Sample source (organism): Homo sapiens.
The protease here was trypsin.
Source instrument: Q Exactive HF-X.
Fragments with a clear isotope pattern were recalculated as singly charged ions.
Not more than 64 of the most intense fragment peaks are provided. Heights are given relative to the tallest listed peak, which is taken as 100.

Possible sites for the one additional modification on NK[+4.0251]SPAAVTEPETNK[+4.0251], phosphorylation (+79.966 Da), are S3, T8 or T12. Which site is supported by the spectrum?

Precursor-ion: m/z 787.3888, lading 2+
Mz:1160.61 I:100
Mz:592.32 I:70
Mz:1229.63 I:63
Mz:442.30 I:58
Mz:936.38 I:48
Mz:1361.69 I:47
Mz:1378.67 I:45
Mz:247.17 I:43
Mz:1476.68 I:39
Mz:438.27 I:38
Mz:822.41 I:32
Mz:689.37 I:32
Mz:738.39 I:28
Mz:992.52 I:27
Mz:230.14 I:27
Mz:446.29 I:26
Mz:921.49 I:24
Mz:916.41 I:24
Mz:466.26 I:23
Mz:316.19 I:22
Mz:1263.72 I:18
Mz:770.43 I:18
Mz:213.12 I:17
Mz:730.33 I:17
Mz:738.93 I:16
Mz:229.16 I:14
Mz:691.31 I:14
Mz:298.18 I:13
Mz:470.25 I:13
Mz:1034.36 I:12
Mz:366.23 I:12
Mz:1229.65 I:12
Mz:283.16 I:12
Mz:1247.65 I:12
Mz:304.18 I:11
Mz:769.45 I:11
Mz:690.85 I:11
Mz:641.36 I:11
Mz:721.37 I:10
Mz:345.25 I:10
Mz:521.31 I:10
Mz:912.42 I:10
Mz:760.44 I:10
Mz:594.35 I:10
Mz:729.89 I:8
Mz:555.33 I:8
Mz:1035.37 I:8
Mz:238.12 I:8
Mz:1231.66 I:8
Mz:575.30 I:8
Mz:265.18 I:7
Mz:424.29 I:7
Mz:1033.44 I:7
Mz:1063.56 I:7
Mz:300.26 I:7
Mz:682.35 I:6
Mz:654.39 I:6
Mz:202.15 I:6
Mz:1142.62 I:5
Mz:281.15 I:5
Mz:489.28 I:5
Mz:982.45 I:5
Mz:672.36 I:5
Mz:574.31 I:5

NK[+4.0251]S[+79.9663]PAAVTEPETNK[+4.0251], with S3 as the site. Modification at S3 explains y7 at 822.41, y9 at 992.52 and y11 at 1160.61; modification at T8 does not. Take y5 at 592.32, y7 at 822.41 and y11 at 1160.61: this evidence fits S3 and not T12.

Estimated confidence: secure
Peak assignments: 229.16 b2-H2O | 230.14 b2-NH3 | 247.17 b2 | 265.18 y2 | 316.19 b3-H3PO4 | 366.23 y3 | 574.31 y5-H2O | 575.30 y5-NH3 | 592.32 y5 | 654.39 b7-H3PO4 | 721.37 y6 | 822.41 y7 | 921.49 y8 | 982.45 b9 | 992.52 y9 | 1063.56 y10 | 1160.61 y11 | 1229.63 y12-H3PO4